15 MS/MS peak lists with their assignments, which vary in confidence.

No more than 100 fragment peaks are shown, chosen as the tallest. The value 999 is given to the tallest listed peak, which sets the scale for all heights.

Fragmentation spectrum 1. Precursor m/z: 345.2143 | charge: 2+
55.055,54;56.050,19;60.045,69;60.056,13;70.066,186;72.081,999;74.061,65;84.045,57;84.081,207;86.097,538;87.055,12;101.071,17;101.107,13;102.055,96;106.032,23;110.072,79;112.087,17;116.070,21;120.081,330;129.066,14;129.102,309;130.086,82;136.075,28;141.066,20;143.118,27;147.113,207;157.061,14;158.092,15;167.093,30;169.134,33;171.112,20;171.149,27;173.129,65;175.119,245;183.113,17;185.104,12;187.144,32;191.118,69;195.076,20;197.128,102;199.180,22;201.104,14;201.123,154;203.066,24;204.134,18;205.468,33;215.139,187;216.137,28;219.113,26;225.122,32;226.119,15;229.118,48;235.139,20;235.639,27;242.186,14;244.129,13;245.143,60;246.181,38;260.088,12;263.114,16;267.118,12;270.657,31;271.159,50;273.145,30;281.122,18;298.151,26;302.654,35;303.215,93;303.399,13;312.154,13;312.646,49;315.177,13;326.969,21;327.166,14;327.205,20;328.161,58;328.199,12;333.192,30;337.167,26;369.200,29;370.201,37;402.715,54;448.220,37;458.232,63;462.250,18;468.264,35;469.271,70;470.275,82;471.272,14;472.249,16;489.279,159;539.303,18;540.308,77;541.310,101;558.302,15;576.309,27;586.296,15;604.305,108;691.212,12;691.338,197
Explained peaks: none made
Hits: no reliable match
Observed mass: 688.414 Da

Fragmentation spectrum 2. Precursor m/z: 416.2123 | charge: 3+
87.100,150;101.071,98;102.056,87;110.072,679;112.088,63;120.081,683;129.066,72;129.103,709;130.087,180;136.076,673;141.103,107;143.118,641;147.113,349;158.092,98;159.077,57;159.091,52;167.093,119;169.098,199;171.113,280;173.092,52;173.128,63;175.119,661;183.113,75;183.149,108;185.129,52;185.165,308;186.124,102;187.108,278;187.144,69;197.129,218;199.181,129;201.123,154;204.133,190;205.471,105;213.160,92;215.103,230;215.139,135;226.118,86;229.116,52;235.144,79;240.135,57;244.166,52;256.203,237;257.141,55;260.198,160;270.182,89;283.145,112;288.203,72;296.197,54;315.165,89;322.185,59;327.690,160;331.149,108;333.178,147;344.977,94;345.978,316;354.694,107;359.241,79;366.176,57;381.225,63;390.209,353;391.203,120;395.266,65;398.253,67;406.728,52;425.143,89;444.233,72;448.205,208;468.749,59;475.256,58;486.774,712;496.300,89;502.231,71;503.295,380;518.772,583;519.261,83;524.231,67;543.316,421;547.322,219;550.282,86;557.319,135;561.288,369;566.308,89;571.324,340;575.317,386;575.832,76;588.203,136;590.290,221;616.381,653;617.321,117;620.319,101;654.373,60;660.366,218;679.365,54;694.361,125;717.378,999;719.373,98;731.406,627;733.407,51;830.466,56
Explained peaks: 129.103 y1-H2O | 120.081 imm. F | 147.113 y1 | 171.113 y3++ | 169.098 b2-NH3 | 130.087 y1-NH3 | 186.124 b2 | 315.165 y6-NH3++ | 444.233 y9++ | 502.231 b10++ | 244.166 y2 | 229.116 b4++
Hits:
* KGC(+71.04)PGSTGFPPK (prob. 30%)
* LSVASFNHM(+15.99)PK (prob. 5%)
* other (prob. 65%)
The evidence is split between these peptides.
Observed mass: 1245.615 Da

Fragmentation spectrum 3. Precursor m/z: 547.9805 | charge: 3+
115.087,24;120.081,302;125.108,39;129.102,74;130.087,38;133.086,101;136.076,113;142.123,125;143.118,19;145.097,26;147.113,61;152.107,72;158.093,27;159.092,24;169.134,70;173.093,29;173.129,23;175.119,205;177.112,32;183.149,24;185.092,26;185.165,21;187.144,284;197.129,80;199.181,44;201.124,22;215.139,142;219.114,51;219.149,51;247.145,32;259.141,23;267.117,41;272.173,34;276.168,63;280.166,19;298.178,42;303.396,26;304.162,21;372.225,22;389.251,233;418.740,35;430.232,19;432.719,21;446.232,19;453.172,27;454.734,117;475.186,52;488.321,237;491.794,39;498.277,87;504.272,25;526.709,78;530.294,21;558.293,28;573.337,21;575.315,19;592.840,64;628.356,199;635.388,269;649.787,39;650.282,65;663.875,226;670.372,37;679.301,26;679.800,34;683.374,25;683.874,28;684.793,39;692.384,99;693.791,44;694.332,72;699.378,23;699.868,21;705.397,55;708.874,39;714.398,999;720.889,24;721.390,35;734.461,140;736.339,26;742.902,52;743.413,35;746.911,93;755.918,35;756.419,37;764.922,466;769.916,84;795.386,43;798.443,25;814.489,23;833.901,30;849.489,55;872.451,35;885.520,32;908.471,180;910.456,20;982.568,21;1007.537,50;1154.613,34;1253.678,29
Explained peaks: none made
Hits: unidentified
Observed mass: 1640.920 Da

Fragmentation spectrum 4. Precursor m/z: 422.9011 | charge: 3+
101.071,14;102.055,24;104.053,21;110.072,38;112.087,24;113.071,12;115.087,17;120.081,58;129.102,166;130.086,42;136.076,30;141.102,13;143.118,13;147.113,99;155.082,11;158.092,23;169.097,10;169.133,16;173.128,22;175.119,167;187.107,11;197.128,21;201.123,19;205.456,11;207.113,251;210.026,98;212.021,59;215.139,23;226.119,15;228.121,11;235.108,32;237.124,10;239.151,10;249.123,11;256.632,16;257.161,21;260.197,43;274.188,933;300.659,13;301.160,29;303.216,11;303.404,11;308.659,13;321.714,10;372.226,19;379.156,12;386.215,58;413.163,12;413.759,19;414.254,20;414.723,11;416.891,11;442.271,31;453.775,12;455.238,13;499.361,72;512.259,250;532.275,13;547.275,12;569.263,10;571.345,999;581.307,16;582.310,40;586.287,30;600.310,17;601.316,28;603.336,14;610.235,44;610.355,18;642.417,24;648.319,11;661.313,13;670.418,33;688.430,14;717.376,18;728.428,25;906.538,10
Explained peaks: 129.102 y1-H2O | 147.113 y1 | 130.086 y1-NH3 | 442.271 y4 | 104.053 imm. M | 610.355 y6 | 453.775 y9++ | 416.891 parent-H2O+++ | 906.538 y9
Hits:
* VNM(+15.99)PAKPAPPTK (prob. 25%)
* TRRC(+71.04)HQGPIK (prob. 10%)
* other (prob. 65%)
The evidence is split between these peptides.
Observed mass: 1265.681 Da

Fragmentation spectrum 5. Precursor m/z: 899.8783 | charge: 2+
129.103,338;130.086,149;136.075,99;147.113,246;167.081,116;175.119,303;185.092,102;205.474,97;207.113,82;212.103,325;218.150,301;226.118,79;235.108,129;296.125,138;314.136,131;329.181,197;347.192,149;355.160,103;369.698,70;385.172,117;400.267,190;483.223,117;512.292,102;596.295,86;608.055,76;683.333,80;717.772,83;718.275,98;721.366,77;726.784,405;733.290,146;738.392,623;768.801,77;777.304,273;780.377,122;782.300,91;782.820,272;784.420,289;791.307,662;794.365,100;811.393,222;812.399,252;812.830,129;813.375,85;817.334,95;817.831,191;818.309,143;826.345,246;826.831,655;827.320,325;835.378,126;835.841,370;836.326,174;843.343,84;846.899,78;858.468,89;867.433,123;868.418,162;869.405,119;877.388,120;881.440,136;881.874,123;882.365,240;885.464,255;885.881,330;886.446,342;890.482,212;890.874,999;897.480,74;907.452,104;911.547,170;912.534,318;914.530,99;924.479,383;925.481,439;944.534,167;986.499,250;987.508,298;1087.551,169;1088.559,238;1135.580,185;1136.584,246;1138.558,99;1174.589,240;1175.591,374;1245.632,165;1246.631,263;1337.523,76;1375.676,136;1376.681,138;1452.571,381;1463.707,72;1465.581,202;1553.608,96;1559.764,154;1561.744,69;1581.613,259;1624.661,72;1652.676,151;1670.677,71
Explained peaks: none made
Hits: not identified
Observed mass: 1797.742 Da

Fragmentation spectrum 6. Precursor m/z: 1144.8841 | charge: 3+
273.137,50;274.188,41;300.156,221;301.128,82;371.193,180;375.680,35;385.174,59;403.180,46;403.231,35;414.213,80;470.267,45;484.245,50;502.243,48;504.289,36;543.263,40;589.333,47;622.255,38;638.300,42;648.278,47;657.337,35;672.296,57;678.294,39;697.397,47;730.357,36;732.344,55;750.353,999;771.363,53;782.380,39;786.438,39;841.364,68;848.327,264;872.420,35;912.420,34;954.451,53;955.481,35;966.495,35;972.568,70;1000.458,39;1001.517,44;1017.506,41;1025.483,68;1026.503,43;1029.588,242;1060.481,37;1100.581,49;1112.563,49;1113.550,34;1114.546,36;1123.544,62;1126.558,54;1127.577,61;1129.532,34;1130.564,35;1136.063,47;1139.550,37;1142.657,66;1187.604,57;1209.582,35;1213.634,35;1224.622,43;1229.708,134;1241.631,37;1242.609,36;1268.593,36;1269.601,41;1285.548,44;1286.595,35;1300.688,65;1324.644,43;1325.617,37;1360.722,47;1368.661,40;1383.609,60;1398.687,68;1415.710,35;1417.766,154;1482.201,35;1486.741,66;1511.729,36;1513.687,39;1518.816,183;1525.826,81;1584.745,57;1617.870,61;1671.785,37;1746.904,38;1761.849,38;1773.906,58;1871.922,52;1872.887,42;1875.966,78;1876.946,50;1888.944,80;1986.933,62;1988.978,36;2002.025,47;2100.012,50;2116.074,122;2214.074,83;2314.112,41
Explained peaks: none made
Hits: unknown
Observed mass: 3431.630 Da

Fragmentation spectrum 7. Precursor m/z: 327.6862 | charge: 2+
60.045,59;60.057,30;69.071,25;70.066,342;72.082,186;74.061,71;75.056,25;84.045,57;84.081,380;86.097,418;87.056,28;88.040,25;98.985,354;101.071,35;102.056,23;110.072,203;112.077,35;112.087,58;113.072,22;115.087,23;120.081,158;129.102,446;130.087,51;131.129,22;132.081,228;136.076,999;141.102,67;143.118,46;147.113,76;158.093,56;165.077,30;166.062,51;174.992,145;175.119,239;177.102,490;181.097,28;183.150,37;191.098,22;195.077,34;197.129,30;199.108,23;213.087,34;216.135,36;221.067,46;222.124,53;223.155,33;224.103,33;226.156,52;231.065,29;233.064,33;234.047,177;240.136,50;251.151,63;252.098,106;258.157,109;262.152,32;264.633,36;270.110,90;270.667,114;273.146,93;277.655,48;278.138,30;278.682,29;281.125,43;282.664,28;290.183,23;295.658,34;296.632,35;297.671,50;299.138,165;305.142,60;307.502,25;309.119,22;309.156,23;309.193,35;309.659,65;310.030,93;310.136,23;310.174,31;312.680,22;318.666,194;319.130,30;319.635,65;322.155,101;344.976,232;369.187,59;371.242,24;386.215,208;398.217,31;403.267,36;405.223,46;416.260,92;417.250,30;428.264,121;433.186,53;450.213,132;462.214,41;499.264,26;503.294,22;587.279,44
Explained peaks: none made
Hits: not identified
Observed mass: 653.358 Da

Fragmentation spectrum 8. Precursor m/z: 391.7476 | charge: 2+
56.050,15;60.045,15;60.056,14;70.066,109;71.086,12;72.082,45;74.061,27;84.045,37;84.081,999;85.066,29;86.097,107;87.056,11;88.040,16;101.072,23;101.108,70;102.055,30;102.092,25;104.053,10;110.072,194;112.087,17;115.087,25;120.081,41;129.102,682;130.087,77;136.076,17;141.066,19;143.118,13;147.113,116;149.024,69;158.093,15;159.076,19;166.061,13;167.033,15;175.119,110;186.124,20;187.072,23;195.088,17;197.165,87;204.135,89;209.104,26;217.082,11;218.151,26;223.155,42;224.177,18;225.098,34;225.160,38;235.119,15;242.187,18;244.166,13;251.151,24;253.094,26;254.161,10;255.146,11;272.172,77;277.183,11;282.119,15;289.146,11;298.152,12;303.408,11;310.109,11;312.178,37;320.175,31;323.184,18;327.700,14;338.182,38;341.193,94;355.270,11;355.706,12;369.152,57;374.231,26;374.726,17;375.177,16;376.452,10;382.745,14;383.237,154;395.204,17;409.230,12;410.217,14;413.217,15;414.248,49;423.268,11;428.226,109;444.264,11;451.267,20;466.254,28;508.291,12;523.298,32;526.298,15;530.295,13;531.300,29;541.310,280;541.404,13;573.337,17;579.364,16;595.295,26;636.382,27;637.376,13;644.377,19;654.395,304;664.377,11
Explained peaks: 84.081 imm. K-NH3 | 129.102 y1-H2O | 654.395 y6 | 541.310 y5 | 110.072 imm. H | 383.237 parent-NH3++ | 147.113 y1 | 428.226 y4 | 86.097 imm. L/I | 341.193 y3 | 204.135 y2 | 130.087 y1-NH3 | 101.108 a1 | 338.182 int LSH | 225.160 b2-NH3 | 523.298 y5-H2O | 320.175 int LSH-H2O | 636.382 b6 | 186.124 y2-H2O | 451.267 int LLSH | 323.184 y3-H2O | 242.187 b2 | 224.177 b2-H2O | 395.204 int LSHG | 579.364 b5 | 282.119 int SHG | 60.045 imm. S | 382.745 parent-H2O++ | 327.700 y6++ | 410.217 y4-H2O | 355.270 b3
Hits:
* KLLSHGK (prob. 95%)
Chemical formula: C35H63N11O9
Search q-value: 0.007
Observed mass: 781.481 Da
Stretches of unproven order: none

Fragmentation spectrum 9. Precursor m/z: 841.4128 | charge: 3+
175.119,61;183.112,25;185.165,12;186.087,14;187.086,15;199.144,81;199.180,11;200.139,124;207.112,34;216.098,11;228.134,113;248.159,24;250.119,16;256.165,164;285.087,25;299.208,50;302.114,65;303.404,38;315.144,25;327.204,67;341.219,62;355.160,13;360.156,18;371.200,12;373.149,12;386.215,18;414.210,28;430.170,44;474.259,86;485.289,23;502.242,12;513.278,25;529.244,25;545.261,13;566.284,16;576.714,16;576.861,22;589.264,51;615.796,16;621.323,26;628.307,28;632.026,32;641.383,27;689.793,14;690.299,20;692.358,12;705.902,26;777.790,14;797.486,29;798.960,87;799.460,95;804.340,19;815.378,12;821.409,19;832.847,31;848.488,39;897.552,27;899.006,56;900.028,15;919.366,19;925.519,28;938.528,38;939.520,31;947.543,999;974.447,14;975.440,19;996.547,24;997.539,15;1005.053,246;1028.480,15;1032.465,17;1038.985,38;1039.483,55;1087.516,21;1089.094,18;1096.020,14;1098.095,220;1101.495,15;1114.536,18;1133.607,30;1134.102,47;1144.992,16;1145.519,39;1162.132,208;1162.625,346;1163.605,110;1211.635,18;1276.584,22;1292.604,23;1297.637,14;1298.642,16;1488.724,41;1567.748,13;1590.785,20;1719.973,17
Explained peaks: none made
Hits: none found
Observed mass: 2521.217 Da

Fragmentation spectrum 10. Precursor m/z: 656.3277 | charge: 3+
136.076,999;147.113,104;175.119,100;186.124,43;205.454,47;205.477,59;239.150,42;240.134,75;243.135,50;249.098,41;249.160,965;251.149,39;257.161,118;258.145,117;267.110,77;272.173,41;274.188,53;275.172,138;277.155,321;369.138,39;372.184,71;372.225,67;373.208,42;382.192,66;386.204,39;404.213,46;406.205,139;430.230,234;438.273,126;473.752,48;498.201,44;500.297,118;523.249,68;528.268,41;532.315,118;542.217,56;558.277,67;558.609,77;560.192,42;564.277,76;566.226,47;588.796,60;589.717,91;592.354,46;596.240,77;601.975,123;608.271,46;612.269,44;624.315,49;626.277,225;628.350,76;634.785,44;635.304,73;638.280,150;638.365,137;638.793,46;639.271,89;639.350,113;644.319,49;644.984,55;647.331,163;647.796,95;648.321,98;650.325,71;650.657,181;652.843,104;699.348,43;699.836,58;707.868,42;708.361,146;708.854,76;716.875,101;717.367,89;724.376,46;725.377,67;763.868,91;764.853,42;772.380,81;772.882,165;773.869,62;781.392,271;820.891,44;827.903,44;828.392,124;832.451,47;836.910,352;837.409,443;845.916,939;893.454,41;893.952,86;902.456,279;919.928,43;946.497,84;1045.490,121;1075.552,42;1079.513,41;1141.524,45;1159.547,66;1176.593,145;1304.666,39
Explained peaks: none made
Hits: no peptide assigned
Observed mass: 1965.961 Da

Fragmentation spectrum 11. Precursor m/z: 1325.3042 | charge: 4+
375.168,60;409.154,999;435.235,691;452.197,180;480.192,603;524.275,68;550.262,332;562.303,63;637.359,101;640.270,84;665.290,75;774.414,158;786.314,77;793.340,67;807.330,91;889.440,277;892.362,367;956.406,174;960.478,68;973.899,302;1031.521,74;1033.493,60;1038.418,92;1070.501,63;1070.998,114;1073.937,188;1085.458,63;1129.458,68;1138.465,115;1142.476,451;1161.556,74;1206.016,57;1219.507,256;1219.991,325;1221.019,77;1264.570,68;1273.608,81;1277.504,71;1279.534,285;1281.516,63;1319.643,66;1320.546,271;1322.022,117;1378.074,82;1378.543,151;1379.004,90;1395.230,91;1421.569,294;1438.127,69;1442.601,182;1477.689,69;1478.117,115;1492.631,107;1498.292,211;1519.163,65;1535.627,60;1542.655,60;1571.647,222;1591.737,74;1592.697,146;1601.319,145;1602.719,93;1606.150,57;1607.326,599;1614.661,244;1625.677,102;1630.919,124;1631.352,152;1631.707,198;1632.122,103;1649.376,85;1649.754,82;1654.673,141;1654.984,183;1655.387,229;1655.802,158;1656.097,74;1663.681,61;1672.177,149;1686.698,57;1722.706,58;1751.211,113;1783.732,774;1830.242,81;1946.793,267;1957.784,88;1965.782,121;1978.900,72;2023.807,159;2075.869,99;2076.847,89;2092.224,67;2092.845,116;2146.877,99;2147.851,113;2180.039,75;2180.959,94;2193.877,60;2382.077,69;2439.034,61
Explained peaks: none made
Hits: no peptide assigned
Observed mass: 5297.188 Da

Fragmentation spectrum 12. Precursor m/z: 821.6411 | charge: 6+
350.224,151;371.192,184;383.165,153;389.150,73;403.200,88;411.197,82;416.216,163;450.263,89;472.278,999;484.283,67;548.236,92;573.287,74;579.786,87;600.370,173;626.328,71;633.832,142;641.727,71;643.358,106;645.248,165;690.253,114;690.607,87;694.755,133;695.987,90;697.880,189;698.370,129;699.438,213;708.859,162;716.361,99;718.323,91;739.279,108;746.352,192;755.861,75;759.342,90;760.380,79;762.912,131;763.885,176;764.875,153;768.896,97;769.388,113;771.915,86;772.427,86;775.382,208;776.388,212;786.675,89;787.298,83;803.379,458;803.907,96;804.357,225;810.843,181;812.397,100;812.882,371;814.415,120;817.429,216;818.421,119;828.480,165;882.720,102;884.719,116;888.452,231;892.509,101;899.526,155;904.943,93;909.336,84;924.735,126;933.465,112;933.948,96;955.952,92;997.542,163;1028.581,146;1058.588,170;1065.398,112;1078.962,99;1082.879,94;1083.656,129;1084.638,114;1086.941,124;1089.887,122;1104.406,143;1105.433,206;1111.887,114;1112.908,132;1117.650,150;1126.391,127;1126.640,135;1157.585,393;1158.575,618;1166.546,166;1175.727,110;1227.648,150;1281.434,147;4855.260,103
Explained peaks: none made
Hits: unidentified
Observed mass: 4923.803 Da

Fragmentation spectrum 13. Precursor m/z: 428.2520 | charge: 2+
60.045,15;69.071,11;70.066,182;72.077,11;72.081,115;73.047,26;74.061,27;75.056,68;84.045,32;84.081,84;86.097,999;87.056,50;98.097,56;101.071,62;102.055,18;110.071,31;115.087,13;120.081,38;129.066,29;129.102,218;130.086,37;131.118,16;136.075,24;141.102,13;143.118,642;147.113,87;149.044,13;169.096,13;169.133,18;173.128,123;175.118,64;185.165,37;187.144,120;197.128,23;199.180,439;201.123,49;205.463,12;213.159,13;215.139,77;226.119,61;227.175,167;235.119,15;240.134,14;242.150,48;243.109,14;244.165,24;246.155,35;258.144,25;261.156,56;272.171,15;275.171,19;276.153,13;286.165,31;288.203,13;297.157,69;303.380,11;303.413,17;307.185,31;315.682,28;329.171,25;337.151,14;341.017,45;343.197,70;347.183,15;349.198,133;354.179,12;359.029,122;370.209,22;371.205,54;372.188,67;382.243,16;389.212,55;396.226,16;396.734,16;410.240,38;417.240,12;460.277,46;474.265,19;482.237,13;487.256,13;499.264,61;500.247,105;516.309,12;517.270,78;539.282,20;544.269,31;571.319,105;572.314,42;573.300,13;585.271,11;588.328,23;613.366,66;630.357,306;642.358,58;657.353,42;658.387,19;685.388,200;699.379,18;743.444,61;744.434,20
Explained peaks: none made
Hits: unassigned
Observed mass: 854.489 Da

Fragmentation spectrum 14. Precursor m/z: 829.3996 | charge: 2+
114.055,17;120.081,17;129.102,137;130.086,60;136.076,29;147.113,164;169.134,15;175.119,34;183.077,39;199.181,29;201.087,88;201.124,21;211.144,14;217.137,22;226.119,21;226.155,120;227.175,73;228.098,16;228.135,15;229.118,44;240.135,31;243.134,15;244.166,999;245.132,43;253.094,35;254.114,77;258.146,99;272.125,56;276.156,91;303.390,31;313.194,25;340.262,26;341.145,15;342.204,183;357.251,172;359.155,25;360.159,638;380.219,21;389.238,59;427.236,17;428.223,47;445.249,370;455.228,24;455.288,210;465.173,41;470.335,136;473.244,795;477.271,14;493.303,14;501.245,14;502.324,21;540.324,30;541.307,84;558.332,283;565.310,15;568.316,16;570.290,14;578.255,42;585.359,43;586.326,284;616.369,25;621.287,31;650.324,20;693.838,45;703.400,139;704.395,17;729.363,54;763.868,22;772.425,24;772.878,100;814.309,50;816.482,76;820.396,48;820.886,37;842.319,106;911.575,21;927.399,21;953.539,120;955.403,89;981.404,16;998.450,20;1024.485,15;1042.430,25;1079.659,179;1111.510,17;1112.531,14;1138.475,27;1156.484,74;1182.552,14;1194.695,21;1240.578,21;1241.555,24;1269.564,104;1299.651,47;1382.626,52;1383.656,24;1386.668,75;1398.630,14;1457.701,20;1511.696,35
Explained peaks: none made
Hits: not identified
Observed mass: 1656.785 Da

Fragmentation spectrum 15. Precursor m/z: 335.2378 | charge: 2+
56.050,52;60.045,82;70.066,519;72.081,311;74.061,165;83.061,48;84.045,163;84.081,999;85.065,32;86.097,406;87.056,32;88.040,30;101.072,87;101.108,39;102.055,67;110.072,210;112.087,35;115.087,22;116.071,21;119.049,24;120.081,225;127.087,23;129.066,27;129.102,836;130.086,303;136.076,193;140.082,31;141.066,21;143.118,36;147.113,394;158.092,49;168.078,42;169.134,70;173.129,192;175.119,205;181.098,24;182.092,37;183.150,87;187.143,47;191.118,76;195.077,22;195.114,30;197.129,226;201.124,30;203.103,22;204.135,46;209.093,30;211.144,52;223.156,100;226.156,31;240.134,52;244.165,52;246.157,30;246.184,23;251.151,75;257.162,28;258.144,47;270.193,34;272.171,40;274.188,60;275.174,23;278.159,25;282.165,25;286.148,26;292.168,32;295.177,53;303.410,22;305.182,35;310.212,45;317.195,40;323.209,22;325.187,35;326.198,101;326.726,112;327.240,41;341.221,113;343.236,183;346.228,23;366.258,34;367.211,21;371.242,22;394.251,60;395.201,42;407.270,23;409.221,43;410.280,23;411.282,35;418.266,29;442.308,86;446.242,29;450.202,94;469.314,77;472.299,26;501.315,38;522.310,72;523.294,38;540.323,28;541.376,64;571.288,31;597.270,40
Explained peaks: none made
Hits: no peptide assigned
Observed mass: 668.461 Da

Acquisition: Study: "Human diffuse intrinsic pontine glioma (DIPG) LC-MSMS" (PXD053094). The analysed material came from Homo sapiens. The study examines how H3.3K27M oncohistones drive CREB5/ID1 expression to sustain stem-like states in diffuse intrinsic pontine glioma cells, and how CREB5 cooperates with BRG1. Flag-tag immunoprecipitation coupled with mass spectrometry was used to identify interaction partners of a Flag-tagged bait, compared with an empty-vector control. The sample: material: anti-Flag immunoprecipitate from whole-cell lysate; extract: Flag affinity pull-down, SDS-PAGE gel bands. The digest was prepared with trypsin. The fragmentation method was HCD, and the measurements were made on Q Exactive HF.